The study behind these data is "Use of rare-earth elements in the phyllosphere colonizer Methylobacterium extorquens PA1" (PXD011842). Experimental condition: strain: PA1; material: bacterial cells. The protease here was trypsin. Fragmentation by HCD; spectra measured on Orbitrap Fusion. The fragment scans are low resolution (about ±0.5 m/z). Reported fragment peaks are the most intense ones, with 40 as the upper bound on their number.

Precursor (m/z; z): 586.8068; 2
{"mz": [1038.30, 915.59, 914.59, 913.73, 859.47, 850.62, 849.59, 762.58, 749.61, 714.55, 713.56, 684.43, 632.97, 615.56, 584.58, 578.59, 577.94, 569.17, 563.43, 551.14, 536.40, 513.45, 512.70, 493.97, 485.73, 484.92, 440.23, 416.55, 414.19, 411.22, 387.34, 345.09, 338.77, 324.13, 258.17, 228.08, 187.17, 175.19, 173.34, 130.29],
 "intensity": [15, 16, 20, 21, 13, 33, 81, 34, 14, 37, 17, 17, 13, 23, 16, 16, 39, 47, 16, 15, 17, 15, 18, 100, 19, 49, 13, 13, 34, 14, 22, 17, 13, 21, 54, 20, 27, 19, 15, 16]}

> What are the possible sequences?
GEHSFLDVLR - 99%

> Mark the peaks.
175.19 -> y1 | 187.17 -> b2 | 324.13 -> b3 | 387.34 -> y3 | 411.22 -> b4 | 493.97 -> y8^2+ | 577.94 -> parent-H2O^2+ | 615.56 -> y5 | 762.58 -> y6 | 849.59 -> y7 | 850.62 -> y7 13C

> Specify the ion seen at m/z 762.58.
The peak at m/z 762.58 is the ion y6, which here means the last 6 residues (FLDVLR), charge 1+.

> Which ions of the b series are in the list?
b2, b3 and b4.

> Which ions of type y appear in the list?
y1, y3, y5, y6, y7 and y8.

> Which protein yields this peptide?
NADH-quinone oxidoreductase (KEC54_06145, A0AAX3WHX7), residues 435 to 444.